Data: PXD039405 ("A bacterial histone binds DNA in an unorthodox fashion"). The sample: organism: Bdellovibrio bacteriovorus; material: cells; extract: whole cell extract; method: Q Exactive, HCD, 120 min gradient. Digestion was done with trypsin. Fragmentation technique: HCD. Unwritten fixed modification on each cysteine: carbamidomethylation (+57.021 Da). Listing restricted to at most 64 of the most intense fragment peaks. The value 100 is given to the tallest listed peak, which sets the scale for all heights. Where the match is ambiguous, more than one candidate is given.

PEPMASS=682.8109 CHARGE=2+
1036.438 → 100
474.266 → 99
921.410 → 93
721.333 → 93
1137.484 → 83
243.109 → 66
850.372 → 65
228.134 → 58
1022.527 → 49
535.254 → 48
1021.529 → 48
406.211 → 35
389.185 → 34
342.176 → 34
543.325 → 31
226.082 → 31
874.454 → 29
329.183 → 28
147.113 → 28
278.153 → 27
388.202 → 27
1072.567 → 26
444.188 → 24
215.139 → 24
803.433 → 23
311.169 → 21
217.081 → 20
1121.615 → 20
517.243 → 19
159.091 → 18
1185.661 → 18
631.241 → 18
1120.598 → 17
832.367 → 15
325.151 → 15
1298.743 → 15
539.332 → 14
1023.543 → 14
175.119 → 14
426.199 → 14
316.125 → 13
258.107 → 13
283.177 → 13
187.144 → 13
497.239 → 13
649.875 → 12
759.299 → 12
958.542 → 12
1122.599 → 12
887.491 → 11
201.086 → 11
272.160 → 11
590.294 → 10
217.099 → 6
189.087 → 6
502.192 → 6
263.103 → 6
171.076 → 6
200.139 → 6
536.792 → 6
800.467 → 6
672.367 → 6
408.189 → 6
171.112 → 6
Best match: GGLTDAEWEQMK (prob. 99%)
Molecular formula: C58H89N15O21S
Error: -0.4 ppm
Share of listed intensity explained: 57%
Cleavages seen: 9 of 11
Precursor neutral mass: 1363.607 Da
Residues whose order the peaks leave open: G1-L3
Ions assigned:
| m/z | ion |
|---|---|
| 147.113 | y1+ |
| 159.091 | Imm-W |
| 171.112 | int(GL) |
| 187.144 | int(LT-CO) |
| 189.087 | int(TD-CO) |
| 200.139 | a3+ |
| 201.086 | int(AE) |
| 215.139 | int(LT) |
| 217.081 | int(TD) |
| 228.134 | b3+ |
| 258.107 | int(EQ) |
| 272.160 | int(GLT) |
| 278.153 | y2+ |
| 311.169 | b4-H2O+ |
| 329.183 | b4+ |
| 388.202 | y3-H2O+ |
| 389.185 | y3-NH3+ |
| 406.211 | y3+ |
| 426.199 | b5-H2O+ |
| 444.188 | int(WEQ) |
| 497.239 | b6-H2O+ |
| 502.192 | int(DAEW) |
| 517.243 | y4-H2O+ |
| 535.254 | y4+ |
| 721.333 | y5+ |
| 832.367 | y6-H2O+ |
| 850.372 | y6+ |
| 921.410 | y7+ |
| 1036.438 | y8+ |
| 1137.484 | y9+ |